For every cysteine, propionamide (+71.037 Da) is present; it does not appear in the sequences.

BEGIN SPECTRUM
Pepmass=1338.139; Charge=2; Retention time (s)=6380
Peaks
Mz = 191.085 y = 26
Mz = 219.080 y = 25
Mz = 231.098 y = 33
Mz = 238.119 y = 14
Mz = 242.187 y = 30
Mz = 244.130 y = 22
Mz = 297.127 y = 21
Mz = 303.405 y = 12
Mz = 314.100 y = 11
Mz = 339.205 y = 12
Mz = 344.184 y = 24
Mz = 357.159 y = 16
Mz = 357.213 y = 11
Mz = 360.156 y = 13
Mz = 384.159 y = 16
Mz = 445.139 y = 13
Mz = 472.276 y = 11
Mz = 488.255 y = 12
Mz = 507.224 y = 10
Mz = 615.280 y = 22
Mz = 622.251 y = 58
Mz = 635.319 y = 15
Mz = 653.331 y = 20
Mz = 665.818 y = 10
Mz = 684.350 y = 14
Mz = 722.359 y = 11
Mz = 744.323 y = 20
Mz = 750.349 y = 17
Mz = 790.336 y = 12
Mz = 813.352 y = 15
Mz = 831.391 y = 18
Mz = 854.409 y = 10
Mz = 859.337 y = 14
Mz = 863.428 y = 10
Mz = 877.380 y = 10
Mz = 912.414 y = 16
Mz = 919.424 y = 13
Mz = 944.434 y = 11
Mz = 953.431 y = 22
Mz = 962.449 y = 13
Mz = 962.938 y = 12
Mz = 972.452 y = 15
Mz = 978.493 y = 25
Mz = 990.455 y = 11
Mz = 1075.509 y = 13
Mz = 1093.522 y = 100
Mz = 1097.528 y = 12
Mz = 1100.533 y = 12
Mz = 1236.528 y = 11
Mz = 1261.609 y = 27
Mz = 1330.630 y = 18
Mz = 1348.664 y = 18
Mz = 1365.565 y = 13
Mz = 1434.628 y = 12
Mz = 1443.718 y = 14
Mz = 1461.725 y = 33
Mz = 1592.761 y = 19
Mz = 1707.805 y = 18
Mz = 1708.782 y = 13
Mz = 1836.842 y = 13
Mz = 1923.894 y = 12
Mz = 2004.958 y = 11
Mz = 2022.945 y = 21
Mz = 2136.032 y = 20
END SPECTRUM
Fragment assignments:
- int. SM-CO, 191.085
- int. SM, 219.080
- b2+, 231.098
- int. LK, 242.187
- int. GVS, 244.130
- y2+, 297.127
- b3+, 344.184
- int. SVLG, 357.213
- int. PDF, 360.156
- y3+, 384.159
- b4+, 472.276
- int. KPDF, 488.255
- int. PDFF, 507.224
- int. PASIMD, 615.280
- int. PDFFD, 622.251
- y6-H2O+, 635.319
- y6+, 653.331
- b12-H2O++, 665.818
- b6+, 684.350
- b13-H2O++, 722.359
- b15++, 854.409
- b17-H2O++, 953.431
- b17++, 962.449
- b8+, 978.493
- b9-H2O+, 1075.509
- b9+, 1093.522
- b11+, 1261.609
- b12-H2O+, 1330.630
- b12+, 1348.664
- b13-H2O+, 1443.718
- b13+, 1461.725
- b14+, 1592.761
- b15+, 1707.805
- b16+, 1836.842
- b17+, 1923.894
- b18-H2O+, 2004.958
- b18+, 2022.945
- b19+, 2136.032
Proposed peptides:
  TELKPDFFDPASIMDESVLGVSMF, probability 99%
Modified residues: none
Chemical formula: C121H183N25O39S2
Theoretical neutral mass: 2674.2546 Da
Explained intensity: 70%
Bonds covered: 17 of 23
Source protein: Cohesin subunit SA-2 (STAG2, Q8N3U4)
Organism: Homo sapiens

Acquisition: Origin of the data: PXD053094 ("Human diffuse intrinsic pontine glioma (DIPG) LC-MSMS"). The sample derives from Homo sapiens. Experimental condition: material: anti-Flag immunoprecipitate from whole-cell lysate; extract: Flag affinity pull-down, SDS-PAGE gel bands. Protein cleavage by trypsin. Mass spectrometer: Q Exactive HF. Fragmentation method: HCD.